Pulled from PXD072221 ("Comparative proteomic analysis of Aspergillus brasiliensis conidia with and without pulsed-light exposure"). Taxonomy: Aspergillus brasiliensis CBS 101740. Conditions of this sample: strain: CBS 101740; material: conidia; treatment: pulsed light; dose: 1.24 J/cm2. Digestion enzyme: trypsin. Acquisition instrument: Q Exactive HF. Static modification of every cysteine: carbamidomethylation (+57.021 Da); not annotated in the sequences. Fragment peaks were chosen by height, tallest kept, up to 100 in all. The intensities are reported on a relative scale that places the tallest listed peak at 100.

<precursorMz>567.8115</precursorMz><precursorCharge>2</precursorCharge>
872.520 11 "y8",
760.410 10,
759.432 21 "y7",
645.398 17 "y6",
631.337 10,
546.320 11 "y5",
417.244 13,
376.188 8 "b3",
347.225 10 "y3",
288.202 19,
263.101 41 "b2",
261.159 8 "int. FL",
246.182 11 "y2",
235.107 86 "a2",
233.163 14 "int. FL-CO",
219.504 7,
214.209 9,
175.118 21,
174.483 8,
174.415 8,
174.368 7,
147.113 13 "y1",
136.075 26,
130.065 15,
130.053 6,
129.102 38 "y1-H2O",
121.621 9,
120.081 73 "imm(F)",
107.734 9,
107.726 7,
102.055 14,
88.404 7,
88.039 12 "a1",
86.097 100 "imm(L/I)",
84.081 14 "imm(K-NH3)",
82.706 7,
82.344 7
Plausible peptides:
1) DFLNVQATVK: 0.99
Modified residues: none | Formula: C51H83N13O16 | Calculated monoisotopic mass: 1133.6081 Da | Bond coverage: 7 of 9 | Species: Aspergillus brasiliensis | Precursor neutral mass: 1133.608 Da